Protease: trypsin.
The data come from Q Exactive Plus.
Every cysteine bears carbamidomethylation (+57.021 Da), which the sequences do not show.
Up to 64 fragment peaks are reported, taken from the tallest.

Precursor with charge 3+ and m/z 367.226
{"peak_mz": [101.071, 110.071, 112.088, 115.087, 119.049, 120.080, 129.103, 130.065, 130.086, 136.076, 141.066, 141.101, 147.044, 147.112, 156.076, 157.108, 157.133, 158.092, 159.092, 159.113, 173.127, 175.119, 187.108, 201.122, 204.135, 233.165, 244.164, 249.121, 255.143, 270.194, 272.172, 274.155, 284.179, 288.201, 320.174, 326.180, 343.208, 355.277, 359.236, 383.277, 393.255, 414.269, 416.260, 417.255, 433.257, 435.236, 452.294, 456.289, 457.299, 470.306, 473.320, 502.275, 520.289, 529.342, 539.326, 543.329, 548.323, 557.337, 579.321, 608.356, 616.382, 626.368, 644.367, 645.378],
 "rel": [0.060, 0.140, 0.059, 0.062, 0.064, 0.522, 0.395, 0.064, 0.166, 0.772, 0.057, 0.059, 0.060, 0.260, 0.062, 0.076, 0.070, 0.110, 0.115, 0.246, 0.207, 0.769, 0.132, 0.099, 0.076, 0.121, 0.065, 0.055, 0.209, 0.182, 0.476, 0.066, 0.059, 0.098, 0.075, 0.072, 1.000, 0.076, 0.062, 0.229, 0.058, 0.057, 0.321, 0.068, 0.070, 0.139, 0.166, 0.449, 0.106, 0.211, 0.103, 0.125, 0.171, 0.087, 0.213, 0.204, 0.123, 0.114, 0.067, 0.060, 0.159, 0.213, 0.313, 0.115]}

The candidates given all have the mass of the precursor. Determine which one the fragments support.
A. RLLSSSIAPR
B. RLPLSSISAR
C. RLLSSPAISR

A, peptide RLLSSSIAPR.

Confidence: 99%
Matched peaks: immonium R-NH3 at 112.088; y1-H2O at 157.108; y1-NH3 at 158.092; int LS-CO at 173.127; y1 at 175.119; int LS at 201.122; y2-NH3 at 255.143; b2 at 270.194; y2 at 272.172; y3-NH3 at 326.180; y3 at 343.208; a3 at 355.277; b3 at 383.277; b4-H2O at 452.294; y4 at 456.289; b4 at 470.306; a5 at 529.342; b5-H2O at 539.326; y5 at 543.329; b5 at 557.337; a6 at 616.382; b6-H2O at 626.368; b6 at 644.367